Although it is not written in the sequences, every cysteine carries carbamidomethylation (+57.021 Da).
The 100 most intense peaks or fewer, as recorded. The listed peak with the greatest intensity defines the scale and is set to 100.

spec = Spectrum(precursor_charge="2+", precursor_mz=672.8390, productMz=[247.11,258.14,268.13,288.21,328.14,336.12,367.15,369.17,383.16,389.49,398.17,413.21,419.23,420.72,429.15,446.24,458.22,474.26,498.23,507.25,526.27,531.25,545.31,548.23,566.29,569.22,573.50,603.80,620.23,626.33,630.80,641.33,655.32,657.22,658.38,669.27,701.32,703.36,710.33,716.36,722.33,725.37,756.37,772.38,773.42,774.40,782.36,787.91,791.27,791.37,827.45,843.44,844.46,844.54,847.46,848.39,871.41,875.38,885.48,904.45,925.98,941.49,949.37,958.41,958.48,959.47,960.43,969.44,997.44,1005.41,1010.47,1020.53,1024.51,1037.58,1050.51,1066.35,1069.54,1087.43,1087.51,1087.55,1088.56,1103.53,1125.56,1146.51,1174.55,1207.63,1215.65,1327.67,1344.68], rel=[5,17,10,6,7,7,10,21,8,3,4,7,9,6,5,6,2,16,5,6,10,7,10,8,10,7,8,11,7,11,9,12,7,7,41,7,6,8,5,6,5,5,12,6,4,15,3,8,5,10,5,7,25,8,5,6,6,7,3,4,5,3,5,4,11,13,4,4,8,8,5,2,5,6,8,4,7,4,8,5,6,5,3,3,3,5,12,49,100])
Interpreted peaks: y2 +LR (288.21) | y4 +GE (474.26) | y5 +A (545.31) | y6 +L (658.38) | y7 +D (773.42) | y8 +A (844.46) | y9 +N (958.48) | y10 +E (1087.55) | y11 +K (1215.65) | b2 +EK (258.14) | b8 (871.41) | y9-NH3 (941.49) | y10-H2O (1069.54) | b3-H2O (369.17) | b6-H2O (669.27) | b7-H2O (782.36) | precursor (1344.68)
Sequence: EKENADLAGELR (99%)
Theoretical neutral mass: 1343.6681 Da; Mass error: -3.5 ppm; Explained intensity: 37%; Backbone bonds with an ion: 9 of 11; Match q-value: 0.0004; Neutral mass: 1343.663 Da; Residues the ladder does not order: G9-E10, L11-R12

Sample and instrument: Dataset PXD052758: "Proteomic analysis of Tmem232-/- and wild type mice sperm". organism=Mus musculus. Recorded for this sample: material: sperm from caudal epididymis; time: 8 weeks old; multiplexed genotypes: Tmem232 knockout and wild type. The protease used was trypsin. Note that the instrument was timsTOF Pro. Fragment m/z values are singly charged equivalents where a charge could be assigned, and as recorded otherwise.